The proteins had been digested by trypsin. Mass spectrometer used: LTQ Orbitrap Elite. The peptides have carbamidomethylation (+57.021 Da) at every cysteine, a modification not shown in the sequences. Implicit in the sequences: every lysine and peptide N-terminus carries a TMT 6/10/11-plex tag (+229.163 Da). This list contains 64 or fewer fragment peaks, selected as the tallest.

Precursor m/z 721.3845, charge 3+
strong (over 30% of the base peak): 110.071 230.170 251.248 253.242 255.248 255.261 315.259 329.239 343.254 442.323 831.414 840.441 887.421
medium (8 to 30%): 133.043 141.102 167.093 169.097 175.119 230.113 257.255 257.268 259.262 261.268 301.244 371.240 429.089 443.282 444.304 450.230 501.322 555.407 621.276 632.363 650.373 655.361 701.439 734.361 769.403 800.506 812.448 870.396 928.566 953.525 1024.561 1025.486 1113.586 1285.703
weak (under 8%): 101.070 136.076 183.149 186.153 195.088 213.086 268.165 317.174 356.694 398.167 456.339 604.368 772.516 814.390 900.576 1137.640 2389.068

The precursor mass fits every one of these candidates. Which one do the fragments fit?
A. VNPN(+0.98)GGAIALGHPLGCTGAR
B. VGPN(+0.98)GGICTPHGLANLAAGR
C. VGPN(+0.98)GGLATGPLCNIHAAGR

Chosen: A (VNPN(+0.98)GGAIALGHPLGCTGAR). Totals of matched b and y ions: 13 for A, 3 for B and 3 for C.

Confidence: 0.95
Fragment ions: 110.071: Imm-H | 133.043: Imm-C(cam) | 175.119: y1 | 230.113: int. TGA | 230.170: intact tag | 268.165: int. PLG | 301.244: a1 | 329.239: b1 | 398.167: int. PN(+0.98)GGA | 443.282: b2 | 621.276: y6 | 655.361: b4 | 734.361: y7 | 769.403: b6 | 812.448: a7 | 814.390: y8-NH3 | 831.414: y8 | 840.441: b7 | 953.525: b8 | 1024.561: b9 | 1025.486: y10 | 1137.640: b10